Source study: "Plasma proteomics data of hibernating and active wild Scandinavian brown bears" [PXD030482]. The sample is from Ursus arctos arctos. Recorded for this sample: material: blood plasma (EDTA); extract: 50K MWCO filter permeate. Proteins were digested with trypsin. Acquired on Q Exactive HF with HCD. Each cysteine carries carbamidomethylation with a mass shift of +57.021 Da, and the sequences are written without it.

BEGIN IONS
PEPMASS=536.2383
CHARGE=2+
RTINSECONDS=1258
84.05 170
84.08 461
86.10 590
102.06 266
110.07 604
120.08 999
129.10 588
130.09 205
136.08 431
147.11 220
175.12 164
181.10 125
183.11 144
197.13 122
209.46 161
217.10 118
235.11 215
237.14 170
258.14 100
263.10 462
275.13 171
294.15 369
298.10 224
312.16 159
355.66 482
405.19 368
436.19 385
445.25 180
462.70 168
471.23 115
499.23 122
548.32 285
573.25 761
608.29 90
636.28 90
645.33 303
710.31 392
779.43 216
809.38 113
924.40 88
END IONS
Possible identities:
#1 FDVHHCEK	near certain
Modifications: only the fixed ones; Formula: C46H66N14O14S; Theoretical neutral mass: 1070.4604 Da; Error: +1.6 ppm; Bonds covered: 6 of 7; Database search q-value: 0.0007; Cleavage: one end was not made by the enzyme; Order not shown by the fragments: C6-E7
Fragment annotation: {"imm(E-H2O)": 84.05, "imm(K-NH3)": 84.08, "imm(E)": 102.06, "imm(H)": 110.07, "imm(F)": 120.08, "y1-H2O": 129.10, "y1-NH3": 130.09, "y1": 147.11, "a2": 235.11, "internal VH": 237.14, "y2-H2O": 258.14, "b2": 263.10, "internal HH": 275.13, "internal HC": 298.10, "y5^2": 355.66, "y6^2": 405.19, "y3": 436.19, "y7^2": 462.70, "a4": 471.23, "b4": 499.23, "y4": 573.25, "b5": 636.28, "y5": 710.31, "y6": 809.38, "y7": 924.40}